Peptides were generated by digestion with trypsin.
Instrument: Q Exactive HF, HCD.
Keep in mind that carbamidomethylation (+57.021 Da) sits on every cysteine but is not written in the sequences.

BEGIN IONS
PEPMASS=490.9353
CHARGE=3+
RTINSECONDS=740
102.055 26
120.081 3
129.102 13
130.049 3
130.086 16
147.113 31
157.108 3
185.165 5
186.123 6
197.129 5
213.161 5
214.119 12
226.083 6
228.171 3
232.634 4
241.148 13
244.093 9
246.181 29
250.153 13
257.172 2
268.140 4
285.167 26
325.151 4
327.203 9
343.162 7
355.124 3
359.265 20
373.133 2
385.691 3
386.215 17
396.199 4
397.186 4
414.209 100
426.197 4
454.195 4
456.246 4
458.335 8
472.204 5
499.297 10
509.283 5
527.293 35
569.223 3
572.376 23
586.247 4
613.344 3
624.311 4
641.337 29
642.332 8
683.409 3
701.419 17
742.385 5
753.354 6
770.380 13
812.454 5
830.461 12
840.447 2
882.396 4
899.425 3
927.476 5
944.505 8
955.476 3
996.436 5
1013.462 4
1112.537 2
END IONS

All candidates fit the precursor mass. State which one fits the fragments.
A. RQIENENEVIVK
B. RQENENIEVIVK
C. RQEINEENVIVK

C fits best. Matched b and y ions by option: 14 for A, 8 for B and 17 for C.

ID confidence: high, 99%
Matched peaks: 102.055: E immonium | 129.102: y1-H2O | 130.086: y1-NH3 | 147.113: y1 | 185.165: int(VI-CO) | 186.123: int(NV-CO) | 213.161: int(VI) | 214.119: int(NV) | 226.083: int(NE-H2O) | 228.171: y2-H2O | 244.093: int(NE) | 246.181: y2 | 257.172: a2 | 268.140: b2-NH3 | 285.167: b2 | 325.151: int(ENV-H2O) | 327.203: int(NVI) | 343.162: int(ENV) | 355.124: int(NEE-H2O) | 359.265: y3 | 373.133: int(NEE) | 385.691: b6++ | 386.215: a3 | 396.199: b3-H2O | 397.186: b3-NH3 | 414.209: b3 | 456.246: int(ENVI) | 458.335: y4 | 472.204: int(EENV) | 499.297: a4 | 509.283: b4-H2O | 527.293: b4 | 572.376: y5 | 613.344: a5 | 624.311: b5-NH3 | 641.337: b5 | 683.409: y6-H2O | 701.419: y6 | 742.385: a6 | 753.354: b6-NH3 | 770.380: b6 | 812.454: y7-H2O | 830.461: y7 | 882.396: b7-NH3 | 899.425: b7 | 927.476: y8-NH3 | 944.505: y8 | 996.436: b8-NH3 | 1013.462: b8 | 1112.537: b9